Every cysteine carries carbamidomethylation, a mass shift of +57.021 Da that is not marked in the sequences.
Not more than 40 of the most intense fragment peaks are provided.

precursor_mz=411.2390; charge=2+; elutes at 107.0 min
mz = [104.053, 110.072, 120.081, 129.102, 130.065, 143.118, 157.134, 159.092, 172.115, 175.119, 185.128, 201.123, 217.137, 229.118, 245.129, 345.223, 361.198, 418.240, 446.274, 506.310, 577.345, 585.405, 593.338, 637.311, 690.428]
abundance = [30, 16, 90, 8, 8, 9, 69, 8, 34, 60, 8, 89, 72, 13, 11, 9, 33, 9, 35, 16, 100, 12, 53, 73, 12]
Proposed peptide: MLAAFLR
Reliability: 95%
Not ruled out: none in contention
Modified residues: none; Chemical formula: C38H64N10O8S; Monoisotopic mass: 820.4629 Da; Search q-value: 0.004; Precursor neutral mass: 820.463 Da
Explained peaks: y1 = 175.119, y4 = 506.310, y5 = 577.345, y6 = 690.428, b2 = 245.129, y3-NH3 = 418.240, a2 = 217.137, LA-CO internal = 157.134, LA internal = 185.128, imm. M = 104.053, imm. F = 120.081

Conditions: Proteolysis was carried out with trypsin. The measurements were made on Q Exactive.